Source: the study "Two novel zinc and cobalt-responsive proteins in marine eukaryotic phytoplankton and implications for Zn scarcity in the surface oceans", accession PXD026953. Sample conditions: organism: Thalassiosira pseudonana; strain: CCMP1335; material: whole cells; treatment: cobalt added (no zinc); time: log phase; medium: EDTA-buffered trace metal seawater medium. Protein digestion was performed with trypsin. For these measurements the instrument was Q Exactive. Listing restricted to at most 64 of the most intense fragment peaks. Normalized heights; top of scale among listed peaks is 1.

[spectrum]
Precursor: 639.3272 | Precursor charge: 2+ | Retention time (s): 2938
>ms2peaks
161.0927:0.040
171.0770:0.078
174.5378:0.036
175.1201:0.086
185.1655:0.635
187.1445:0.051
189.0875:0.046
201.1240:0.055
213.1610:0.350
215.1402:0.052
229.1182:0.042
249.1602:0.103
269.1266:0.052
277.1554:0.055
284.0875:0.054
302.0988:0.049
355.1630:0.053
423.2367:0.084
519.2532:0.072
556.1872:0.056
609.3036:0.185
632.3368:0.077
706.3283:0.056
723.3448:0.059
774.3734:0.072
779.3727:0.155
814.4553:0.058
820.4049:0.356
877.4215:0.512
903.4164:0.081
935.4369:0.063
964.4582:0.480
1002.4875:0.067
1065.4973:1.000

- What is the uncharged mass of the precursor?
  The expression (m/z − 1.00728) × 2 evaluates to 1276.640 Da.

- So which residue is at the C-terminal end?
  R, that is, arginine.

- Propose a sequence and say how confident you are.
  VLTSGPNGEFTR
How sure: confident, 99%

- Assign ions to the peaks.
  - y10+, 1065.4973
- a2+, 185.1655
- y8+, 877.4215
- y9+, 964.4582
- y7+, 820.4049
- b2+, 213.1610
- y5+, 609.3036
- y1+, 175.1201
- y3+, 423.2367
- TS-H2O internal, 171.0770
- b10+, 1002.4875
- y6+, 723.3448
- y6-NH3+, 706.3283
- GPN internal, 269.1266
- LT internal, 215.1402
- LT-CO internal, 187.1445
- TS internal, 189.0875
- TS-CO internal, 161.0927

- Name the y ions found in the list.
  y1, y3, y5, y6, y7, y8, y9 and y10.